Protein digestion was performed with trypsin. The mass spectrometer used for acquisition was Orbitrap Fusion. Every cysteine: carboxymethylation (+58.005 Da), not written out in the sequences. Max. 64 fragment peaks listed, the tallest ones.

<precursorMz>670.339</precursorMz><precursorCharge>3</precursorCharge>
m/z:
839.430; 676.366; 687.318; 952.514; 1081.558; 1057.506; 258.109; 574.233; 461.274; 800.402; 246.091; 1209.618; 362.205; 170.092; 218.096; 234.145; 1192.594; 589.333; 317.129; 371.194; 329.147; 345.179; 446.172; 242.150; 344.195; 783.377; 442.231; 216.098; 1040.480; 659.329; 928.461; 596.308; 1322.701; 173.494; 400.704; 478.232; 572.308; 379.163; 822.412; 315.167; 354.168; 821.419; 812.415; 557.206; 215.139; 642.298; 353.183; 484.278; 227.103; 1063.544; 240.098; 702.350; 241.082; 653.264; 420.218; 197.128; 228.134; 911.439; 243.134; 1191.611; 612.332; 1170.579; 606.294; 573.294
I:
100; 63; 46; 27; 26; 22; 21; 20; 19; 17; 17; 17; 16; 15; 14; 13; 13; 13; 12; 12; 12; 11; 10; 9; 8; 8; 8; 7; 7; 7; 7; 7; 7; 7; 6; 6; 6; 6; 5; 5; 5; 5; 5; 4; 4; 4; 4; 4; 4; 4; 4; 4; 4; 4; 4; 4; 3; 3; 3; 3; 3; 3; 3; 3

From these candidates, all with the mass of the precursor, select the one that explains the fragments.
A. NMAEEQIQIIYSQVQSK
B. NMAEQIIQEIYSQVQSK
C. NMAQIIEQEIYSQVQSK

The answer is NMAEQIIQEIYSQVQSK, option B.

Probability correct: 99%
Fragment annotation:
y2: 234.145
y3: 362.205
y4: 461.274
y5: 589.333
y6: 676.366
y7: 839.430
y7^2+: 420.218
y8: 952.514
y9: 1081.558
y10: 1209.618
y11: 1322.701
b2: 246.091
b3: 317.129
b4: 446.172
b5: 574.233
b6: 687.318
b7: 800.402
b8: 928.461
b9: 1057.506
b10: 1170.579
y3-H2O: 344.195
y3-NH3: 345.179
y5-NH3: 572.308
y7-H2O: 821.419
y9-H2O: 1063.544
y10-H2O: 1191.611
y10-NH3: 1192.594
y10-H2O^2+: 596.308
b5-NH3: 557.206
b7-NH3: 783.377
b8-NH3: 911.439
b9-NH3: 1040.480
a2: 218.096
int. EI-CO: 215.139
int. SQ: 216.098
int. QV: 228.134
int. EQ-H2O: 240.098
int. QI: 242.150
int. EI: 243.134
int. EQ: 258.109
int. SQV: 315.167
int. AEQ: 329.147
int. EQI-H2O: 353.183
int. EQI: 371.194
int. YSQ: 379.163
int. AEQI: 442.231
int. YSQV: 478.232
int. EQII: 484.278